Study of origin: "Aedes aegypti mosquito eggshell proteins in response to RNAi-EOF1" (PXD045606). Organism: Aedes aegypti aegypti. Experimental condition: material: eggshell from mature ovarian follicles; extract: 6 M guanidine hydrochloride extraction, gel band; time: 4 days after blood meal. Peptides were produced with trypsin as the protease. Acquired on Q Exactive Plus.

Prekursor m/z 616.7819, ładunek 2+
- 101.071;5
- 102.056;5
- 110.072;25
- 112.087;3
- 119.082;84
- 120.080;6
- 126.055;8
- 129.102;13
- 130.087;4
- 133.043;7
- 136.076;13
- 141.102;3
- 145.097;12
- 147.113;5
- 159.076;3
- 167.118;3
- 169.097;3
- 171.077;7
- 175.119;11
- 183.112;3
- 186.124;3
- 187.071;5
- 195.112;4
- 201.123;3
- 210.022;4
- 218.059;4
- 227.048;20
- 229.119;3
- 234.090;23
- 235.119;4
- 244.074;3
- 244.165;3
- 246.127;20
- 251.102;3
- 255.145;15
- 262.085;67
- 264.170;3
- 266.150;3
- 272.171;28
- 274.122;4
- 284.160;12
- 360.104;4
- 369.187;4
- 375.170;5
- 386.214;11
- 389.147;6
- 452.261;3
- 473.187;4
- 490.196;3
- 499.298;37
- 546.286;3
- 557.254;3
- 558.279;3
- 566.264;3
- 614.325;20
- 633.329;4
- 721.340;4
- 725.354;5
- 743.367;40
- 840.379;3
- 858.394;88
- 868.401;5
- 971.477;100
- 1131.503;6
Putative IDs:
#1 TC[+57.0215]LDEDLNPR (very strong)
PTMs: carbamidomethylation on C2
Theoretical neutral mass: 1231.5503 Da
Intensity explained: 65%
Backbone bonds with an ion: 9 of 9
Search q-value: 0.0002
Order taken from the database: none
Fragment annotation:
| m/z | ion |
|---|---|
| 102.056 | immonium E |
| 112.087 | immonium R-NH3 |
| 133.043 | immonium C(cam) |
| 175.119 | y1 |
| 201.123 | int(LD-CO) |
| 229.119 | int(LD) |
| 234.090 | a2 |
| 244.074 | b2-H2O |
| 246.127 | int(C[+57.0215]L-CO) |
| 255.145 | y2-NH3 |
| 262.085 | b2 |
| 272.171 | y2 |
| 274.122 | int(C[+57.0215]L) |
| 360.104 | int(DED) |
| 369.187 | y3-NH3 |
| 375.170 | b3 |
| 386.214 | y3 |
| 389.147 | int(C[+57.0215]LD) |
| 473.187 | int(LDED) |
| 490.196 | b4 |
| 499.298 | y4 |
| 557.254 | y9-H2O²⁺ |
| 566.264 | y9²⁺ |
| 614.325 | y5 |
| 725.354 | y6-H2O |
| 743.367 | y6 |
| 840.379 | y7-H2O |
| 858.394 | y7 |
| 971.477 | y8 |
| 1131.503 | y9 |